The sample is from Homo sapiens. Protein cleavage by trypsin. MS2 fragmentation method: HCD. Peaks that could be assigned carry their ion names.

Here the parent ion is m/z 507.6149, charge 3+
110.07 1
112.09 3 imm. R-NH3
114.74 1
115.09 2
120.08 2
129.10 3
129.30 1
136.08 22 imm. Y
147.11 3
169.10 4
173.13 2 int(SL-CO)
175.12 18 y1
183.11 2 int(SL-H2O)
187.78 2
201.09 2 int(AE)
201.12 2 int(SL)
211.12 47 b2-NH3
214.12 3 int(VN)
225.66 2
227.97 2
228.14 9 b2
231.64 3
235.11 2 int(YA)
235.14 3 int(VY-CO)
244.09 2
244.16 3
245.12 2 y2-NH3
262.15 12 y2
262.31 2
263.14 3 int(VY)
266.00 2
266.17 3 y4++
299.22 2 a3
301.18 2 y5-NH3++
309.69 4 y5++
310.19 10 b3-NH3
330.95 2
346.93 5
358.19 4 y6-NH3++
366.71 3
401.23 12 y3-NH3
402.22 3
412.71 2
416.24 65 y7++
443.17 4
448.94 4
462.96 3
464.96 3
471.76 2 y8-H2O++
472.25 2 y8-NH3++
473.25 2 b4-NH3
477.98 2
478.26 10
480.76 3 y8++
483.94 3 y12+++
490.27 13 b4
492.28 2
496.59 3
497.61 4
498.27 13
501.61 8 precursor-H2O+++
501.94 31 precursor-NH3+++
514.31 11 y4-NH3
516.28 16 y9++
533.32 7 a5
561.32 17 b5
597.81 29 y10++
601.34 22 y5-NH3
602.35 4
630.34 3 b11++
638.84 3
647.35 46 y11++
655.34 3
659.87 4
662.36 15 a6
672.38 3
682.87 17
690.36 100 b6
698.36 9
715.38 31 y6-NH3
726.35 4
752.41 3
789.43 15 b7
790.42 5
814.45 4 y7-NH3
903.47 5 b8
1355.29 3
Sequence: ARVYAEVNSLRSR - 99%
Calculated monoisotopic mass: 1519.8219 Da; Matched intensity: 80%; From protein: Casein kinase II subunit alpha' (CSNK2A2, P19784); Position in protein: 10-22; Organism: Homo sapiens; Neutral mass: 1519.823 Da